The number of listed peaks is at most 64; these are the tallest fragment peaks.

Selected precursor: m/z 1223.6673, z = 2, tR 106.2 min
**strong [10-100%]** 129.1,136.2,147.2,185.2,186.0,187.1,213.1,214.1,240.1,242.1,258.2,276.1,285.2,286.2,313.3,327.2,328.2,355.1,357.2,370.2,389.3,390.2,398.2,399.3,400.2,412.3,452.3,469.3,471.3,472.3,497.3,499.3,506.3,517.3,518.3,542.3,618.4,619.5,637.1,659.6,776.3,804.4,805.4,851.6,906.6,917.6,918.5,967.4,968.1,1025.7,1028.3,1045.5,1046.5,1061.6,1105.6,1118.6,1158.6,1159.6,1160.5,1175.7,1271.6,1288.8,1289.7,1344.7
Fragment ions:
y1: 147.2
y2: 276.1
y3: 389.3
y4: 517.3
y5: 618.4
y7: 804.4
y8: 917.6
y9: 1045.5
y10: 1158.6
b2: 213.1
b3: 327.2
b4: 398.2
b5: 497.3
b9: 967.4
b11: 1175.7
b12: 1288.8
y1-H2O: 129.1
a2: 185.2
a4: 370.2
a5: 469.3
y11 or b12-NH3: 1271.6
b4 isotope: 399.3
Match: LVNAVQQDVHAILQLGETQIEK, 99%
Chemical formula: C107H180N30O35
Precursor mass error: -1.1 ppm
Cleavages seen: 15 of 21
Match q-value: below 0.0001
Residues the ladder does not order: L1-V2, Q6-V9, H10-A11, G16-E17

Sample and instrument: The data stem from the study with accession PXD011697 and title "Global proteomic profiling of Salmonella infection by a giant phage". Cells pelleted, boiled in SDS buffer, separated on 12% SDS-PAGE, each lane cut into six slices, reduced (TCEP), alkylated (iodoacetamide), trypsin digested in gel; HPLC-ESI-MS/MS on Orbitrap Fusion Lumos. Sample conditions: organism: Salmonella enterica serovar Typhimurium; material: cells; medium: M9CA medium with glucose. Digestion enzyme: trypsin. Source instrument: Orbitrap Fusion Lumos. Fragment tolerance: 0.5 m/z.